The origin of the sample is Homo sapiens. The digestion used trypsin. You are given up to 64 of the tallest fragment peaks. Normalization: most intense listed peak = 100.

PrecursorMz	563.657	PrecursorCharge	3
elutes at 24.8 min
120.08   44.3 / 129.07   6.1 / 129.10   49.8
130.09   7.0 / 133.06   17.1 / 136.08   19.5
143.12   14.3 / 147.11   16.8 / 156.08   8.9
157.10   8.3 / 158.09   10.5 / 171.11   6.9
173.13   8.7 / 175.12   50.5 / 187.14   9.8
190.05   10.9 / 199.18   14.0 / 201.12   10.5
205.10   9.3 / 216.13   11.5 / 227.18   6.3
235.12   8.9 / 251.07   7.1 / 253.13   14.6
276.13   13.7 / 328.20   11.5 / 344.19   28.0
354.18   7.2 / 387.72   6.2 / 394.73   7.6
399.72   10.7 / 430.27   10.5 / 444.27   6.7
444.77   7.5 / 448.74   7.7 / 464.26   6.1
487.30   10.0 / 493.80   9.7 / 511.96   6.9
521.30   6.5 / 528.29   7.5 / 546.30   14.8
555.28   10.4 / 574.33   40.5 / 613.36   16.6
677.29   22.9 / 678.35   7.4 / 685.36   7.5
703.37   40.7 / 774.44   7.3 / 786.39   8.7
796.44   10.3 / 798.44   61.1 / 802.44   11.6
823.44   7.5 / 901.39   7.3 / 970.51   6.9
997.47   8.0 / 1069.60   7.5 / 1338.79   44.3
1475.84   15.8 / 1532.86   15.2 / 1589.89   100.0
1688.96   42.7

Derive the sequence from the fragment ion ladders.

The precursor ion (m/z 563.657, charge 3+) has a neutral mass of 1687.949 Da.

The y ions, taken from the C-terminus, build up from water plus a proton (19.018):
y1 175.12: +156.10 = R
y? 430.27: +255.15 = a gap consistent with R + V
y? 487.30: +57.03 = G
y? 574.33: +87.03 = S
y? 703.37: +129.04 = tentatively E
y? 802.44: +99.07 = V
y? 1069.60: +267.16 = an unassigned stretch
y? 1338.79: +269.19 = a gap consistent with L/I + R
y? 1475.84: +137.05 = H
y? 1532.86: +57.02 = G
y? 1589.89: +57.03 = G
From the last y ion to the whole peptide (MH+): 99.07 = V

b series, N-terminal end first, starting from the mass of a proton (1.007):
b? 157.10: +156.09 = a gap consistent with R, or G + V
b? 464.26: +307.16 = an unassigned stretch
b? 774.44: +310.18 = an unassigned stretch

From b 464.26, y 1338.79 and the neutral mass: 113.09 = L/I
From b 464.26, y 1069.60 and the neutral mass: 156.10 = R
From b 774.44, y 1069.60 and the neutral mass: 154.08 = a gap consistent with G + P
From b 774.44, y 802.44 and the neutral mass: 113.08 = L/I

Reading, N- to C-terminus: VGGHLR[154.08 Da]LV[129.04 Da]SG[255.15 Da]R (unresolved stretches are given as masses). L = Leu or Ile.

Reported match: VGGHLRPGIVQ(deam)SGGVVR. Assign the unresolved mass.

The gap of 154.08 is PG, calculated 154.074.
The gap of 129.04 is Q(deam), calculated 129.043.
The gap of 255.15 is GVV, calculated 255.158.
Whole peptide: calculated 1687.948 Da, measured 1687.949.

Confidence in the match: 99%
Marked peaks: y1 at 175.12, y4 at 430.27, y5 at 487.30, y6 at 574.33, y7 at 703.37, y8 at 802.44, y11 at 1069.60, y12^2 at 613.36, y13 at 1338.79, y14 at 1475.84, y15 at 1532.86, y16 at 1589.89, b2 at 157.10, b5 at 464.26, b8 at 774.44, b8^2 at 387.72, b9^2 at 444.27, b10^2 at 493.80, y1-17 at 158.09, y7-18 at 685.36, a2 at 129.10, p at 1688.96, internal GI-28 at 143.12, internal GI at 171.11, b9^2 isotope at 444.77